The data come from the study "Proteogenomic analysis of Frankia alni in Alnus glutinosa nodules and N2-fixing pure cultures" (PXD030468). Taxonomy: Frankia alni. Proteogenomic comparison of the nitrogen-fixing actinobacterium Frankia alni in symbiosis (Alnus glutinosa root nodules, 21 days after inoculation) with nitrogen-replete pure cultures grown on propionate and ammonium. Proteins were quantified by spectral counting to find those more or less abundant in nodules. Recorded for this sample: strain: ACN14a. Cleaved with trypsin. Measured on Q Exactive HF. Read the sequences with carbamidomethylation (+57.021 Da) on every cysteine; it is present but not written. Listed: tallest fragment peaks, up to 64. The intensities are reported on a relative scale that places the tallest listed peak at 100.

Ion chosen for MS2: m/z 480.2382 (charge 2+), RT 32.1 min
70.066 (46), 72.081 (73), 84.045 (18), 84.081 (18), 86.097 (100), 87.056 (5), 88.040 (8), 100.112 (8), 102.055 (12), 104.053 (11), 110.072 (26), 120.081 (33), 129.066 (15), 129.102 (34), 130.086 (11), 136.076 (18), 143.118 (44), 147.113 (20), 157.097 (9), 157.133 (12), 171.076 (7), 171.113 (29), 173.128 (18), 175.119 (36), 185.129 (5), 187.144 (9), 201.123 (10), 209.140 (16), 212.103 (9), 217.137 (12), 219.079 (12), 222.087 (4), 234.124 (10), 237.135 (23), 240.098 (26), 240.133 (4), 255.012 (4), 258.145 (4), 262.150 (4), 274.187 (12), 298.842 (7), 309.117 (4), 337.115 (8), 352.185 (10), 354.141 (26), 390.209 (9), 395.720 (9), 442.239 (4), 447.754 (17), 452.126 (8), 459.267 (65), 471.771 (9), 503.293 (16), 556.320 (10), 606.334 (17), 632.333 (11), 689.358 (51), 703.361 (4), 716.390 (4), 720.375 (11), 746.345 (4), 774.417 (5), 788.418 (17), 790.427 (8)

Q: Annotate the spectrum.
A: {"y(1)": 175.119, "y(2)": 274.187, "y(4)": 459.267, "y(5)": 606.334, "y(6)": 720.375, "b(2)": 240.098, "b(3)": 354.141, "y(4)-NH3": 442.239, "b(2)-H2O": 222.087, "b(3)-NH3": 337.115, "a(1)": 84.045, "a(2)": 212.103, "imm(V)": 72.081, "imm(N)": 87.056, "imm(F)": 120.081}

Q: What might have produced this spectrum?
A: [-17.0265]-QQNFGQVR (high)

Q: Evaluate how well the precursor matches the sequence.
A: The calculated m/z equals 480.2383; accordingly, the error equals -0.2 ppm.

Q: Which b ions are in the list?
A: b2 and b3.

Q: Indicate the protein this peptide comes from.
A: Tellurium resistance protein terE (terE, Q0RDE6), residues 118 to 125.